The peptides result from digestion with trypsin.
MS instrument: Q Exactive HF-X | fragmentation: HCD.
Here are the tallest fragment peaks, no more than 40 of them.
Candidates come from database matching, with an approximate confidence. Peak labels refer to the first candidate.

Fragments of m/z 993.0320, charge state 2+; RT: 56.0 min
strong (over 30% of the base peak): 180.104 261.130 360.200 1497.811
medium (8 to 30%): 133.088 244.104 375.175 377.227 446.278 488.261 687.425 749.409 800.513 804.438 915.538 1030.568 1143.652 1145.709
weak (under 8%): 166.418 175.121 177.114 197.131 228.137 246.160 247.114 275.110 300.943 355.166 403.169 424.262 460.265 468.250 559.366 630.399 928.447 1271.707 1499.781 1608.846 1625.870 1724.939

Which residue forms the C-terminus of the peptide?
Residue: arginine (R).

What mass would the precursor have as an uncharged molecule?
The m/z less the proton mass (1.00728), all multiplied by 2, is 1984.049 Da.

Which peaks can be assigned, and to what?
y1 +R at 175.121 | y2 +A at 246.160 | y4 +SL at 446.278 | y5 +I at 559.366 | y6 +A at 630.399 | y7 +G at 687.425 | y8 +L at 800.513 | y9 +D at 915.538 | y10 +D at 1030.568 | y11 +I at 1143.652 | y12 +Q at 1271.707 | y14 +PE at 1497.811 | y14^2 at 749.409 | y15 +Q at 1625.870 | y16 +V at 1724.939 | b2 +IM(+15.99) at 261.130 | b3 +V at 360.200 | b4 +Q at 488.261 | y15-17 at 1608.846 | y15-18^2 at 804.438 | b2-64 at 197.131 | b4-64 at 424.262 | a4 at 460.265 | internal VQ at 228.137 | internal M(+15.99)V at 247.114 | internal QPE at 355.166 | internal M(+15.99)VQ at 375.175 | internal PEQI at 468.250

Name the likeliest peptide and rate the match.
IM(+15.99)VQPEQIDDLGAISLAR
Reliability: 99%

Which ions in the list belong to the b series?
b2, b3 and b4.